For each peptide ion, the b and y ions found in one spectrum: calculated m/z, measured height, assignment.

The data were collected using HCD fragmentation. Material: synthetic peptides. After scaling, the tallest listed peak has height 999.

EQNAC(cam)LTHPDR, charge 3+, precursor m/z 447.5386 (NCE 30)
175.119 403 y1
194.103 13 y3 2+
258.108 47 b2
262.632 241 y4 2+
290.146 37 y2
313.156 231 y5 2+
369.698 269 y6 2+
387.199 999 y3
449.714 441 y7 2+
485.232 349 y8 2+
524.258 414 y4
542.254 299 y9 2+
625.305 532 y5
738.389 255 y6
898.420 152 y7
969.457 19 y8

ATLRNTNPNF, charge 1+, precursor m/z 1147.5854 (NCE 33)
377.182 999 y3
442.277 813 b4
491.225 258 y4
556.320 426 b5
771.411 657 b7
982.506 443 b9

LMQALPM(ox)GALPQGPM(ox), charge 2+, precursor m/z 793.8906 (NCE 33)
166.053 429 y1
245.132 44 b2
263.106 699 y2
320.127 719 y3
373.190 188 b3
444.228 302 b4
448.186 41 y4
545.239 999 y5
557.312 77 b5
654.364 13 b6
658.323 125 y6
801.400 19 b7
858.421 17 b8
929.458 63 b9
1030.470 143 y10
1042.542 42 b10
1324.675 121 b13

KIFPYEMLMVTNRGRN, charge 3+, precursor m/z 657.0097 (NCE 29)
133.061 89 y1
242.186 97 b2
325.189 16 b5 2+
389.255 103 b3
577.293 38 b9 2+
596.308 51 y10 2+
660.829 34 y11 2+
734.372 32 b12 2+
742.361 100 y12 2+
778.413 12 b6
790.887 871 y13 2+
864.421 999 y14 2+
920.964 313 y15 2+

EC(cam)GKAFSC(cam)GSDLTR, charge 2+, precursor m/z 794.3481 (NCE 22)
175.119 87 y1
276.167 98 y2
290.081 162 b2
389.251 498 y3
475.197 242 b4
546.234 312 b5
621.301 97 y11 2+
648.331 178 y6
649.812 652 y12 2+
693.302 343 b6
729.827 697 y13 2+
780.334 115 b7
808.362 274 y7
895.394 728 y8
1042.462 939 y9
1113.499 999 y10
1199.446 244 b11
1298.616 221 y12